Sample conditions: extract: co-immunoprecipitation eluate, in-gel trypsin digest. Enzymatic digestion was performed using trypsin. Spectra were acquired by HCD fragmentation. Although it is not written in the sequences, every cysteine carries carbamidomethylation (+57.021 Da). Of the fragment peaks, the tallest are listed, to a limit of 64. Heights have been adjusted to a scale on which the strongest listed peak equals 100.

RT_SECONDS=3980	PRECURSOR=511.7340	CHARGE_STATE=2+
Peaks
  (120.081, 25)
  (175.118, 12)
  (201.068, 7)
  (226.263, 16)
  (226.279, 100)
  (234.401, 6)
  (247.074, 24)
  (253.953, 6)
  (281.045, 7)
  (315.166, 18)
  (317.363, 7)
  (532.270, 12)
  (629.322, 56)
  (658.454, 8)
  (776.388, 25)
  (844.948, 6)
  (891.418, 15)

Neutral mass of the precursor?
1021.453 Da, which is the difference m/z − 1.00728 multiplied by 2.

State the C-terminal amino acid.
R (arginine).

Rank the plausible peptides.
  MDFPEVER [near certain]

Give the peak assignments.
120.081: immonium F
175.118: y1
247.074: b2
315.166: y5(2+)
532.270: y4
629.322: y5
776.388: y6
891.418: y7

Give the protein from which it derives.
38 kDa ribosome-associated protein (Rap38, Q6Y682, Chlamydomonas reinhardtii), residues 122 to 129.